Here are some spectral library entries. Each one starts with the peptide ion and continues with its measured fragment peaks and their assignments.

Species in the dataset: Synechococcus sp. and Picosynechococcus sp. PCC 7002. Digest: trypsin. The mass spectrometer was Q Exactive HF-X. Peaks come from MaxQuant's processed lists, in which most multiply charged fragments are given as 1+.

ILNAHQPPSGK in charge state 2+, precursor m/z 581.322
x 204.134; I 13; assignment y2
x 209.102; I 3; assignment int AH
x 210.874; I 6
x 214.085; I 6
x 227.175; I 18; assignment b2
x 228.133; I 6; assignment int LN
x 264.738; I 3
x 266.124; I 11; assignment int HQ
x 291.166; I 8; assignment y3
x 323.145; I 6; assignment int NAH
x 341.218; I 9; assignment b3
x 357.176; I 11
x 375.696; I 6; assignment y7(2+)
x 388.216; I 15; assignment y4
x 395.240; I 3
x 412.254; I 4; assignment b4
x 451.204; I 11; assignment int NAHQ
x 467.261; I 11; assignment y5-18
x 468.240; I 6; assignment y9(2+)
x 485.270; I 100; assignment y5
x 521.315; I 9; assignment a5
x 524.781; I 5; assignment y10(2+)
x 545.280; I 3
x 547.260; I 3
x 549.318; I 6; assignment b5
x 564.287; I 5
x 566.337; I 5
x 596.303; I 15; assignment y6-17
x 613.323; I 3; assignment y6
x 660.350; I 3; assignment b6-17
x 677.368; I 16; assignment b6
x 678.394; I 3
x 750.384; I 11; assignment y7
x 821.423; I 8; assignment y8
x 935.466; I 17; assignment y9
x 1048.554; I 4; assignment y10
Estimated confidence: secure, 99%

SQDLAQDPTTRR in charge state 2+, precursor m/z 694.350
x 216.097; I 8; assignment b2
x 229.117; I 2; assignment int DL
x 244.091; I 3; assignment int QD
x 300.155; I 1; assignment int DLA
x 314.096; I 3; assignment b3-17
x 315.281; I 1
x 315.686; I 9
x 331.124; I 17; assignment b3
x 416.213; I 3; assignment a4
x 428.214; I 3; assignment int QDLA
x 444.207; I 6; assignment b4
x 456.254; I 4; assignment int PTTR
x 474.268; I 3
x 497.238; I 3; assignment b5-18
x 515.247; I 6; assignment b5
x 543.242; I 2
x 560.281; I 2
x 570.333; I 2
x 586.342; I 2
x 612.357; I 2; assignment y5-18
x 613.338; I 10; assignment y5-17
x 630.367; I 39; assignment y5
x 723.410; I 1
x 728.364; I 3; assignment y6-17
x 758.334; I 7; assignment b7
x 777.887; I 2
x 839.745; I 1
x 856.424; I 5; assignment y7-17
x 927.462; I 3; assignment y8-17
x 955.844; I 2
x 1040.534; I 2; assignment y9-17
x 1057.574; I 17; assignment y9
x 1155.575; I 3; assignment y10-17
x 1172.603; I 2; assignment y10
x 1213.573; I 2; assignment b11
x 1231.574; I 2
x 1387.688; I 100; assignment prec
Estimated confidence: secure, 99%